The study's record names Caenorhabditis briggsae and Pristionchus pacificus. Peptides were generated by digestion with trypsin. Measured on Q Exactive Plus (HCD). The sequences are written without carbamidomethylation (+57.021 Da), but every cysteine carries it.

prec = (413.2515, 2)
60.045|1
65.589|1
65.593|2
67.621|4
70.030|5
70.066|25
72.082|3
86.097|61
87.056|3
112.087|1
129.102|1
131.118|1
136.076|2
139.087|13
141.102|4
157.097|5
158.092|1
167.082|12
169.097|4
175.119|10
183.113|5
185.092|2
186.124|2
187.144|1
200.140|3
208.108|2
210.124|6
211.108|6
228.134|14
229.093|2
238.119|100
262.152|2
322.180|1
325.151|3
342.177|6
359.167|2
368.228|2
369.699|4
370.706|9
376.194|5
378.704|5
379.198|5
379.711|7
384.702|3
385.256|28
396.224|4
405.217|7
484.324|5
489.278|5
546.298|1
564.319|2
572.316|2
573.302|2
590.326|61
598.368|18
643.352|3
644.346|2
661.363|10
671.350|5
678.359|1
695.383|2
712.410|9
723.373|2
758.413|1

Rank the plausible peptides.
LNNVPLR (prob. 0.99)

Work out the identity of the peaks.
70.066 -> Imm-P, 72.082 -> Imm-V, 86.097 -> Imm-L/I, 87.056 -> Imm-N, 112.087 -> Imm-R-NH3, 158.092 -> y1-NH3, 175.119 -> y1, 200.140 -> a2, 210.124 -> b2-H2O, 211.108 -> b2-NH3, 228.134 -> b2, 325.151 -> b3-NH3, 342.177 -> b3, 368.228 -> y3-NH3, 385.256 -> y3, 484.324 -> y4, 598.368 -> y5, 695.383 -> y6-NH3, 712.410 -> y6

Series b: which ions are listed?
b2 and b3.